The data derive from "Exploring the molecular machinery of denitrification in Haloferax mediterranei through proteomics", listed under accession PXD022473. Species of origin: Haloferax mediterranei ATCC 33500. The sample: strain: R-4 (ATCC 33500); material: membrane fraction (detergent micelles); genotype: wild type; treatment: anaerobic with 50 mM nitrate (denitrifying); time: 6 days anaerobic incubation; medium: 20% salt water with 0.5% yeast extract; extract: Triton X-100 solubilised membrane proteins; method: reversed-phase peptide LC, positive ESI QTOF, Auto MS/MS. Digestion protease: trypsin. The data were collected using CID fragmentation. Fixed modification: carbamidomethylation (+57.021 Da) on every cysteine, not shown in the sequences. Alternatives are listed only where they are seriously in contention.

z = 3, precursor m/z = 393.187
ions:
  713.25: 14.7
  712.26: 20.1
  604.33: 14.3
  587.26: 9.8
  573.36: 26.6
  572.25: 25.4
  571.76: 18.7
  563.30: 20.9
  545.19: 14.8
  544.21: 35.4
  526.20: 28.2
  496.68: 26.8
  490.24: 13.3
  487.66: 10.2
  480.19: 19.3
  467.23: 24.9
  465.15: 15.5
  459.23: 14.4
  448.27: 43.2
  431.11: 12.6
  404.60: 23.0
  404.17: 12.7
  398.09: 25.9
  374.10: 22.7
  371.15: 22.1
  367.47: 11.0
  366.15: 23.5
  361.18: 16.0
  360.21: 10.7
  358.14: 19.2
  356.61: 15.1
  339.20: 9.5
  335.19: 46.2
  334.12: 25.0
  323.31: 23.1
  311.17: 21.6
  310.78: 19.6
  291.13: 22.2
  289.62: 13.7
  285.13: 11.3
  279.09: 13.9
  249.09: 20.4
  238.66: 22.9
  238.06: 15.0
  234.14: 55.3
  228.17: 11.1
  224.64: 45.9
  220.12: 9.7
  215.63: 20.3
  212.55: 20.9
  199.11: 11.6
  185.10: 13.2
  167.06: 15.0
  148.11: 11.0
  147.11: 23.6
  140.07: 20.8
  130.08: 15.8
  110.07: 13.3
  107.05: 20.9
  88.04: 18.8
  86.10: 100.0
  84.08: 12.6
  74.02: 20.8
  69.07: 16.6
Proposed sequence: QHYDADLTSK
Est. probability: 99%
Competing matches: -
Modifications: none
Elemental formula: C50H76N14O19
Calculated monoisotopic mass: 1176.5411 Da
Share of listed intensity explained: 38%
Protein: Probable urocanate hydratase (hutU, I3RB40)
Position in protein: 172-181
Protein's organism: Haloferax mediterranei
Annotation: imm L/I 86.10; y(2) 234.14; y(3) 335.19; y(4)++ 224.64; y(4) 448.27; b(4) 544.21; b(4)-H2O 526.20; y(1) 147.11; y(5) 563.30; b(2)-NH3 249.09; y(4)-H2O++ 215.63; b(6)-H2O 712.26; y(1)-NH3 130.08; b(6)-NH3 713.25; imm H 110.07; imm K-NH3 84.08